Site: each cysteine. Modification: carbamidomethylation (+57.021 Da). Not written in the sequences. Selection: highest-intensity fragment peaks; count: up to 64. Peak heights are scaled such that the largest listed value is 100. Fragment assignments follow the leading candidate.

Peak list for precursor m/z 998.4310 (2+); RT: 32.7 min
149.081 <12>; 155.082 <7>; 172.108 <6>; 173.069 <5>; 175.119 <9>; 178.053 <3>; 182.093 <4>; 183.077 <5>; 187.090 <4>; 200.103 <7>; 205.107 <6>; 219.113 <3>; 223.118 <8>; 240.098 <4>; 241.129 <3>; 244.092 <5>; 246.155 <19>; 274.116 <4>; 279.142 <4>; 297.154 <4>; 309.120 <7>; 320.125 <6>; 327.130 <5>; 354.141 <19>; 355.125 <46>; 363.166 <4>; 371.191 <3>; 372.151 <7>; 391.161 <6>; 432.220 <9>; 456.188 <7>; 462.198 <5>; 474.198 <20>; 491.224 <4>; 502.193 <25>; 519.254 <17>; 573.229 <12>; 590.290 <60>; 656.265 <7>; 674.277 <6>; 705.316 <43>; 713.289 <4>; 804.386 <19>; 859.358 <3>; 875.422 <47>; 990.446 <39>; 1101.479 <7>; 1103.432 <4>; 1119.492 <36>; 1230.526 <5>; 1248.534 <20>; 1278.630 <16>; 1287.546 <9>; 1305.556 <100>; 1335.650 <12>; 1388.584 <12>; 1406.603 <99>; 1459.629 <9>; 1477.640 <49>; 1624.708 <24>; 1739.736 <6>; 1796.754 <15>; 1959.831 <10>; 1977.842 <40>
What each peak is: 175.119: y1, 246.155: y2, 432.220: y4, 519.254: y5, 590.290: y6, 705.316: y7, 804.386: y8, 875.422: y9, 990.446: y10, 1119.492: y11, 1248.534: y12, 1305.556: y13, 1406.603: y14, 1477.640: y15, 1624.708: y16, 1739.736: y17, 1796.754: y18, 200.103: b2, 372.151: b4, 1101.479: y11-H2O, 1230.526: y12-H2O, 1287.546: y13-H2O, 1459.629: y15-H2O, 182.093: b2-H2O, 183.077: b2-NH3, 240.098: b3-NH3, 354.141: b4-H2O, 355.125: b4-NH3, 502.193: b5-NH3, 573.229: b6-NH3, 674.277: b7-NH3, 859.358: b9-H2O, 1103.432: b11-H2O, 172.108: a2, 219.113: internal FA, 244.092: internal AGD, 320.125: internal GDF, 391.161: internal AGDF
Ranking:
#1 QAGDFATGEEDAVDASGEAR | very strong, 99%
PTMs: none | Formula: C80H122N24O36 | Calculated mass: 1994.8454 Da | Bond coverage: 17 of 19 | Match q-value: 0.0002 | Protein match: AAA+ ATPase domain-containing protein (LOC112281625, A0A2K1KMS1) | Position in protein: 639-658 | Precursor neutral mass: 1994.847 Da | Order not fixed by the main ion series: Q1-A2, G17-E18

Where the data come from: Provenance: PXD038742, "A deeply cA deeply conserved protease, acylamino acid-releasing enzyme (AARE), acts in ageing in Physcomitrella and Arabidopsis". The study examines the role of acylamino acid-releasing enzymes (AARE), proteases acting on oxidized proteins, in plant ageing in the moss Physcomitrella and in Arabidopsis. Proteomics here covers immunoprecipitations of Citrine-tagged PpAARE isoforms from Physcomitrella protonema to identify the tagged protein and its interaction partners, including other AARE isoforms. Sample details: organism: Physcomitrella patens. The digestion used trypsin. Mass spectrometer used: Q Exactive.